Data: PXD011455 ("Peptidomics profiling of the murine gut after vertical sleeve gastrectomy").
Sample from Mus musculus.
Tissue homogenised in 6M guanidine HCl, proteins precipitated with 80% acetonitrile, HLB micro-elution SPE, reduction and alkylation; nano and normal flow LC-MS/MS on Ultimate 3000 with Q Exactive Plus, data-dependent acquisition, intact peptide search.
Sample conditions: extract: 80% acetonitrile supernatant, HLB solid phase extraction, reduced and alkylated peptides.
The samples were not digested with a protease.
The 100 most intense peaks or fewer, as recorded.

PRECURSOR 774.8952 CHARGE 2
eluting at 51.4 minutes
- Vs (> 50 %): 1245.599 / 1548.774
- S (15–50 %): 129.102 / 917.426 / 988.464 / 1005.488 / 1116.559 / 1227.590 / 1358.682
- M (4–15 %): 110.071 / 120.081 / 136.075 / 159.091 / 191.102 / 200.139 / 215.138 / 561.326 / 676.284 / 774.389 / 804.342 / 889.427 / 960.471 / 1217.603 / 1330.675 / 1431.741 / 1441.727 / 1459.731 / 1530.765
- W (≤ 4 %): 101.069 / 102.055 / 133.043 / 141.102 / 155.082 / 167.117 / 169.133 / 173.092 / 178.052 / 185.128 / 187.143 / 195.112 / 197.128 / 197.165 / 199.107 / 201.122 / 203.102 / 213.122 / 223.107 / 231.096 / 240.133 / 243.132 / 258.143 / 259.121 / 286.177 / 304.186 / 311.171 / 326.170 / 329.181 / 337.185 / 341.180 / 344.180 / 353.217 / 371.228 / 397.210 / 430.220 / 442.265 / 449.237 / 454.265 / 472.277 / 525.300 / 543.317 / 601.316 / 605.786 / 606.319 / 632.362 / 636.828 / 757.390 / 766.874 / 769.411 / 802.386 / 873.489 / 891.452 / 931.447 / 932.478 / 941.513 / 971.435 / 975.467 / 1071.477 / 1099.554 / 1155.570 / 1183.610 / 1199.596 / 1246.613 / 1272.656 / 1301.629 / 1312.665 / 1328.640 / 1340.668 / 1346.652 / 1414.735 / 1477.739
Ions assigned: 101.07 (imm(Q)) | 102.06 (imm(E)) | 159.09 (imm(W)) | 173.09 (y2-H2O) | 185.13 (internal LA) | 187.14 (internal LT-CO) | 191.10 (y2) | 197.13 (internal LT-H2O) | 200.14 (internal AK) | 215.14 (internal LT) | 240.13 (internal KE-H2O) | 243.13 (internal EL) | 258.14 (internal KE) | 286.18 (y3-H2O) | 304.19 (y3) | 311.17 (internal AKE-H2O) | 326.17 (internal ELT-H2O) | 329.18 (internal AKE) | 344.18 (internal ELT) | 353.22 (internal KEL-H2O) | 371.23 (internal KEL) | 430.22 (b3) | 442.27 (internal LAKE) | 472.28 (internal KELT) | 543.32 (y5-H2O) | 561.33 (y5) | 632.36 (y6) | 676.28 (b5) | 804.34 (b6) | 889.43 (a7) | 917.43 (b7) | 960.47 (a8) | 971.44 (b8-NH3) | 988.46 (b8) | 1116.56 (b9) | 1217.60 (a10) | 1227.59 (b10-H2O) | 1245.60 (b10) | 1246.61 (b10 M+1) | 1340.67 (b11-H2O) | 1358.68 (b11) | 1431.74 (a12) | 1441.73 (b12-H2O) | 1459.73 (b12) | 1548.77 (p)
Possible sequences:
- WSRMDQLAKELTA 0.98
PTMs: none; Theoretical neutral mass: 1547.7766 Da; Error: -0.5 ppm; Intensity explained: 72%; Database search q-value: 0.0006; Source protein: Chromogranin-A (Chga, P26339); Residues the ladder does not order: W1-R3, M4-D5